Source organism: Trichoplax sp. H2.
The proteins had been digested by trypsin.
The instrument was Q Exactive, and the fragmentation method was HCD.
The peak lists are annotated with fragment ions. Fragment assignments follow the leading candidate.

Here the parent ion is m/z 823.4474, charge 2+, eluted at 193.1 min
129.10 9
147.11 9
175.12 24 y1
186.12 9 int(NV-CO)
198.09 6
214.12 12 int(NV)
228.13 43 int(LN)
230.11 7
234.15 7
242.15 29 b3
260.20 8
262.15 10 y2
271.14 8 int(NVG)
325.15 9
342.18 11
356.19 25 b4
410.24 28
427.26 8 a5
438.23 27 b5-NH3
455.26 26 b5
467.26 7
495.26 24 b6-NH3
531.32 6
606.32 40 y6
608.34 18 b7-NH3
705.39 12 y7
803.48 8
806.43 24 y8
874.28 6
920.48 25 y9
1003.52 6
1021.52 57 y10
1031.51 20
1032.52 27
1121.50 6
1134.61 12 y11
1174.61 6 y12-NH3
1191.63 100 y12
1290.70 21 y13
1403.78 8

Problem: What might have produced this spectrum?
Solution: {"GALNVGITNTVGSSISR": "99%"}

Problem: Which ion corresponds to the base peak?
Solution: Ion y12 is the peak at m/z 1191.63: the last 12 residues (GITNTVGSSISR), charge 1+.

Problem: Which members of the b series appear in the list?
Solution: b3, b4 and b5.

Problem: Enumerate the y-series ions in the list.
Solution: y1, y2, y6, y7, y8, y9, y10, y11, y12 and y13.